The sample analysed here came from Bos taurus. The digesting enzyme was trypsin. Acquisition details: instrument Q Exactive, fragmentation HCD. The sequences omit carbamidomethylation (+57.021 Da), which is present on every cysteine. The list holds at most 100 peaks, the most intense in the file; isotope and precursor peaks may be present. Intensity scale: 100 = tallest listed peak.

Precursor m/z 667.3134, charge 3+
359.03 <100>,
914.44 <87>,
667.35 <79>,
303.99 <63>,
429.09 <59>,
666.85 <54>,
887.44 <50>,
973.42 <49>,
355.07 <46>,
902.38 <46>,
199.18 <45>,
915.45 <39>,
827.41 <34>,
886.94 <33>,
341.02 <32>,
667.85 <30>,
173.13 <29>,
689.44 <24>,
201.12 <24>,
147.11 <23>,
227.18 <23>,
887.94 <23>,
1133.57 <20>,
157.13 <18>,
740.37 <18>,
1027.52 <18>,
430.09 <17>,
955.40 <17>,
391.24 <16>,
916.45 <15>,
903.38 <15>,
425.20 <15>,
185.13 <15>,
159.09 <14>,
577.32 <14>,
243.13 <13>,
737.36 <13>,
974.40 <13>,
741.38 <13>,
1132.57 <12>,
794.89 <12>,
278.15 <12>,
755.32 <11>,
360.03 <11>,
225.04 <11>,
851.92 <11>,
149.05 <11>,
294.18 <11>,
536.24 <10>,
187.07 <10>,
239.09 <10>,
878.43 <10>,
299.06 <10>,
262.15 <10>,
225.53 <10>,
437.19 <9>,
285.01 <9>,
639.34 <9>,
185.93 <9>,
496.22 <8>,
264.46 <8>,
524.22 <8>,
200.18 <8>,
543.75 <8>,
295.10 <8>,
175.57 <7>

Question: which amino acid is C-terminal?
Lysine, i.e. K.

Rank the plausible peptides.
1) TPVSEDSGEALSSYWLMK [0.98]

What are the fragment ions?
147.11  y1
159.09  imm. W
278.15  y2
391.24  y3
437.19  internal-SYW
577.32  y4
740.37  y5
741.38  y5 iso1
755.32  b8-18
827.41  y6
902.38  b9
903.38  b9 iso1
914.44  y7
915.45  y7 iso1
916.45  y7 iso2
955.40  b10-18
973.42  b10
1027.52  y8

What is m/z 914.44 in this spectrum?
m/z 914.44 is identified as y7, representing the last 7 residues (SSYWLMK), charge 1+.

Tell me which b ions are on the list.
b9 and b10.

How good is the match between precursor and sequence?
From the calculated m/z, 667.3154, an error of -3.0 ppm follows.